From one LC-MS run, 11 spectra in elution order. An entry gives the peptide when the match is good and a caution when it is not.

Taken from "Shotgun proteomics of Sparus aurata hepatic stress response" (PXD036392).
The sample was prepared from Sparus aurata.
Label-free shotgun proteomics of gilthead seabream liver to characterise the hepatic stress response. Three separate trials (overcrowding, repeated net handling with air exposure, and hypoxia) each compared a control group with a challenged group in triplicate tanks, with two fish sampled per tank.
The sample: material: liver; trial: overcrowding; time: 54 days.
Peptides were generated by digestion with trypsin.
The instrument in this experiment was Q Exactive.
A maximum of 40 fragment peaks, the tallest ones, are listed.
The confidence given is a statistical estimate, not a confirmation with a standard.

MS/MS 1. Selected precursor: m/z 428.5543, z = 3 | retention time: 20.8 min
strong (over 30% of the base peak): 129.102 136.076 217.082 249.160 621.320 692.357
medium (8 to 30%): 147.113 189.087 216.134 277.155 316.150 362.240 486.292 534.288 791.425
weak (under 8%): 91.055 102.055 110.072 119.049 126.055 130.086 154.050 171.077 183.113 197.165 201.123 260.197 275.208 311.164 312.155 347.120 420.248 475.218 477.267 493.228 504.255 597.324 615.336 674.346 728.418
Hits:
1. YLSEVASGDSKK	0.99
Theoretical neutral mass: 1282.6405 Da
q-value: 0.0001
Protein: Tyrosine 3-monooxygenase/tryptophan 5-monooxygenase activation protein beta (YWHAB, A0A671UQC4)
Location: 128-139
Species: Sparus aurata
Observed mass: 1282.641 Da
Annotated peaks: 147.113 y1, 275.208 y2, 362.240 y3, 477.267 y4, 534.288 y5, 621.320 y6, 311.164 y6 2+, 692.357 y7, 791.425 y8, 504.255 y10 2+, 277.155 b2, 493.228 b4, 129.102 y1-H2O, 130.086 y1-NH3, 674.346 y7-H2O, 475.218 b4-H2O, 249.160 a2, 183.113 internal LS-H2O, 189.087 internal SE-CO, 201.123 internal LS, 216.134 internal SK, 217.082 internal SE, 316.150 internal SEV, 347.120 internal SGDS, 102.055 imm E, 136.076 imm Y

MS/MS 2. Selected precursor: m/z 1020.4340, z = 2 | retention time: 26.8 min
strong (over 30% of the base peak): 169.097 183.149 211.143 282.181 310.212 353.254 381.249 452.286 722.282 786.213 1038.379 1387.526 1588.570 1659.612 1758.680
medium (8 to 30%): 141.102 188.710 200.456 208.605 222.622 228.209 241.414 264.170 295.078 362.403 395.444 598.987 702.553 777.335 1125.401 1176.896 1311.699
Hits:
1. APLVASDSSSSGGSDSEEDDK	0.90
Theoretical neutral mass: 2038.8451 Da
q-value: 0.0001
Protein: Protein phosphatase 6, regulatory subunit 2a (PPP6R2, A0A671Y9Z8)
Location: 798-818
Species: Sparus aurata
Observed mass: 2038.853 Da
Annotated peaks: 722.282 y6, 1038.379 y10, 1588.570 y16, 1659.612 y17, 1758.680 y18, 169.097 b2, 282.181 b3, 381.249 b4, 452.286 b5, 264.170 b3-H2O, 141.102 a2, 353.254 a4, 183.149 internal PL-CO, 211.143 internal PL, 310.212 internal PLV

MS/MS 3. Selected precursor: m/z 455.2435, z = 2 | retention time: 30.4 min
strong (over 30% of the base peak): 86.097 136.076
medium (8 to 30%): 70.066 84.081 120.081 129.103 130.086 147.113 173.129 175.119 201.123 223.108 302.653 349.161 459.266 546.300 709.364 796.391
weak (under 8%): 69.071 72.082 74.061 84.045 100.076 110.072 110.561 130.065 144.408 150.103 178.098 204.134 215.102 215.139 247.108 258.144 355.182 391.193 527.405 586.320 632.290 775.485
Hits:
1. ISYSGNIR	0.99
Theoretical neutral mass: 908.4716 Da
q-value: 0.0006
Protein: Peroxisomal bifunctional enzyme (EHHADH, A0A671Z256)
Location: 359-366
Species: Sparus aurata
Observed mass: 908.472 Da
Annotated peaks: 175.119 y1, 459.266 y4, 546.300 y5, 709.364 y6, 355.182 y6 2+, 796.391 y7, 201.123 b2, 173.129 a2, 86.097 imm L/I, 136.076 imm Y

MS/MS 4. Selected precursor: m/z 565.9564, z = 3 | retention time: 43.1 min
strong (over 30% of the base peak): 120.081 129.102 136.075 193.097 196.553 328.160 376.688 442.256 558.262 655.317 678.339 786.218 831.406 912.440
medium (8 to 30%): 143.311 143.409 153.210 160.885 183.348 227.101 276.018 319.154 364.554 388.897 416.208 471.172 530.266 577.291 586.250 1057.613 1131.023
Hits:
1. QSRGEPPLPEEDITK	0.90
Theoretical neutral mass: 1694.8475 Da
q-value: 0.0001
Protein: Eukaryotic translation initiation factor 3 subunit H (EIF3H, A0A671X6M8)
Location: 285-299
Species: Sparus aurata
Observed mass: 1694.847 Da
Annotated peaks: 831.406 y7, 416.208 y7 2+, 558.262 b5, 655.317 b6, 328.160 b6 2+, 376.688 b7 2+, 129.102 y1-H2O, 319.154 b6-H2O 2+, 530.266 a5, 471.172 internal PEED

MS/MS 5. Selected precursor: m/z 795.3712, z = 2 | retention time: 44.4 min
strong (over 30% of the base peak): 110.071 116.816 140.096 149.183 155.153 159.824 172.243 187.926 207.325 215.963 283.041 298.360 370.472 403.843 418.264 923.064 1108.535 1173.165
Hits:
1. NTHESFHFGDTGLK	0.60
Observed mass: 1588.728 Da
Annotated peaks: 418.264 y4, 1108.535 y10, 110.071 imm H

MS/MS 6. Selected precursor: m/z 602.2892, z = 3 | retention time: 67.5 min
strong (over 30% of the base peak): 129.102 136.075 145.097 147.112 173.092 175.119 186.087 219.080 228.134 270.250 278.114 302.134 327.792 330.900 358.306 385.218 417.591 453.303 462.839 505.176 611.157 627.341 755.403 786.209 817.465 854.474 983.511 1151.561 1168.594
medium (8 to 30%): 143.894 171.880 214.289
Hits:
1. MDYGGLGQEVQIEHTK	0.90
Theoretical neutral mass: 1803.8461 Da
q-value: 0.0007
Protein: Carboxymethylenebutenolidase homolog (CMBL, A0A671XEN8)
Location: 16-31
Species: Sparus aurata
Observed mass: 1803.846 Da
Annotated peaks: 147.112 y1, 385.218 y3, 627.341 y5, 755.403 y6, 854.474 y7, 983.511 y8, 1168.594 y10, 129.102 y1-H2O, 1151.561 y10-NH3, 219.080 a2, 228.134 internal GGL, 278.114 internal YGG, 136.075 imm Y

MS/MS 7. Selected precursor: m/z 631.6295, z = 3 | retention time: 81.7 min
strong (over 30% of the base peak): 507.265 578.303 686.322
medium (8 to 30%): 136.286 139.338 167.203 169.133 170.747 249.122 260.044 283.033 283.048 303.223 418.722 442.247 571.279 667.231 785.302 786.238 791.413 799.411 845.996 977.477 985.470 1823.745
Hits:
1. SGADEQNTLADNVAAFNR	0.60
Observed mass: 1891.867 Da
Annotated peaks: 507.265 y4, 578.303 y5, 791.413 y7, 977.477 y9, 785.302 b8-H2O

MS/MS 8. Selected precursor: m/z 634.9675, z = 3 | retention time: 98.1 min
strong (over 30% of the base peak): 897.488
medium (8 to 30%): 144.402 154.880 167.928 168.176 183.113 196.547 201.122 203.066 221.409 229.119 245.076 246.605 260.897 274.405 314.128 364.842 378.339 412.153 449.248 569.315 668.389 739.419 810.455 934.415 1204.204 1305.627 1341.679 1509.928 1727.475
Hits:
1. LDMSDEDSISAAVHAVSR	0.90
Theoretical neutral mass: 1901.8789 Da
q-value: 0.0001
Protein: Zgc:158868 (zgc:158868, A0A671Y4L5)
Location: 64-81
Species: Sparus aurata
Observed mass: 1901.881 Da
Annotated peaks: 569.315 y5, 668.389 y6, 739.419 y7, 810.455 y8, 897.488 y9, 449.248 y9 2+, 1341.679 y13, 229.119 b2, 201.122 a2, 203.066 internal SD, 245.076 internal DE

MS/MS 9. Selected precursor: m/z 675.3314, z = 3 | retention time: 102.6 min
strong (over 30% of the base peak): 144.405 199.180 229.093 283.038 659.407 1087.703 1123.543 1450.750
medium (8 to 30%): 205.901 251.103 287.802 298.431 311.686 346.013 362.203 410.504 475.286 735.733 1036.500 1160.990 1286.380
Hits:
1. NNIQMQTQDYEALLNTK	0.90
Theoretical neutral mass: 2022.9681 Da
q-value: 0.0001
Protein: Keratin 18a, tandem duplicate 1 (LOC115585319, A0A671U6B7)
Location: 355-371
Species: Sparus aurata
Observed mass: 2022.972 Da
Annotated peaks: 362.203 y3, 475.286 y4, 659.407 y6, 229.093 b2

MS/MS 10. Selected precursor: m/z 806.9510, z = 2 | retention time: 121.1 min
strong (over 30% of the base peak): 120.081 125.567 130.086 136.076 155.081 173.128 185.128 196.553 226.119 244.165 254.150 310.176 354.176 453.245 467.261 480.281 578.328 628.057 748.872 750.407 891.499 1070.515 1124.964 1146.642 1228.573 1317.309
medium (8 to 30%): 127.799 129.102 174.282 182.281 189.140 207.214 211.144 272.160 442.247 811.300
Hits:
1. LPGAQPVEVLEAVYK	0.90
Theoretical neutral mass: 1611.8872 Da
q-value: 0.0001
Protein: E1 ubiquitin-activating enzyme (uba1, A0A671UQN0)
Location: 712-726
Species: Sparus aurata
Observed mass: 1611.887 Da
Annotated peaks: 310.176 y2, 480.281 y4, 1146.642 y10, 750.407 y14 2+, 211.144 b2, 467.261 b5, 891.499 b9, 129.102 y1-H2O, 130.086 y1-NH3, 226.119 internal PGA, 354.176 internal PGAQ, 136.076 imm Y

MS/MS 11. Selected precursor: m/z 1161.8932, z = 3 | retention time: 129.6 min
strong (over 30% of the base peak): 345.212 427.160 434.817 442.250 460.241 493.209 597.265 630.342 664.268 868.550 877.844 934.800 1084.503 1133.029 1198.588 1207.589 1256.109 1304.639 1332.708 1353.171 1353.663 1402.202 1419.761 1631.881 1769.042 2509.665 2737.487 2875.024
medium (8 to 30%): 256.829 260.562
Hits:
1. SYGPGYGPPPPPPGEYGGHAESPVVMLYGLDPTK	0.90
Theoretical neutral mass: 3482.6493 Da
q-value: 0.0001
Protein: Heterogeneous nuclear ribonucleoprotein L (HNRNPL, A0A671URG9)
Location: 296-329
Species: Sparus aurata
Observed mass: 3482.658 Da
Annotated peaks: 345.212 y3, 460.241 y4, 630.342 y6, 1332.708 y12, 1419.761 y13, 1207.589 y23 2+, 1256.109 y24 2+, 1304.639 y25 2+, 1353.171 y26 2+, 1198.588 y23-H2O 2+, 664.268 b7-H2O, 1353.663 y26 2+ iso1